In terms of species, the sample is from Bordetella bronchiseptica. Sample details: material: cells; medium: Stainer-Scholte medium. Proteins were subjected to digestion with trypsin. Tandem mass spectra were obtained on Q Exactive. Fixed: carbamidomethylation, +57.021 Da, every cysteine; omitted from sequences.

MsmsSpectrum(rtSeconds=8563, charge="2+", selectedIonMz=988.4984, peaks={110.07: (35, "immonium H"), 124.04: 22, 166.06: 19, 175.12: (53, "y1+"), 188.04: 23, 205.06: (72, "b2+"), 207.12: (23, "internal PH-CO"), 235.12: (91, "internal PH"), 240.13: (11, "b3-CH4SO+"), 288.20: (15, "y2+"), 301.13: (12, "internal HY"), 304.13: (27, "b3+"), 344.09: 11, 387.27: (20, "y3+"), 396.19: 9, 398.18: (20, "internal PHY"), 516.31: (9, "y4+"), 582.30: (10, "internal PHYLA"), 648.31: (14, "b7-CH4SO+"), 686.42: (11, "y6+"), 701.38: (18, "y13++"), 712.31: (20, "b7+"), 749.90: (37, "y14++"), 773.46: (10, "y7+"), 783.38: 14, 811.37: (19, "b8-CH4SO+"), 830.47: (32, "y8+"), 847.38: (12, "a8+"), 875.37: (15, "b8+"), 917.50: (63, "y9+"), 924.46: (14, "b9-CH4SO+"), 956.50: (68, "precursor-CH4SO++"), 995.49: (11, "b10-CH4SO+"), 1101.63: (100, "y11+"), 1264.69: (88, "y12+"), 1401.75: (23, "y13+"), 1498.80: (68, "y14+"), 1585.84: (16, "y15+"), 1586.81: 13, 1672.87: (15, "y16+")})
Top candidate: GM[+15.9949]VSSPHYLASGSGLEVLR (99%)
Chemical formula: C85H138N24O28S; Monoisotopic mass: 1974.9833 Da; Cleavages seen: 15 of 18; Organism: Bordetella bronchiseptica; Precursor neutral mass: 1974.982 Da; Residues the ladder does not order: G1-M2, L9-A10, G14-L15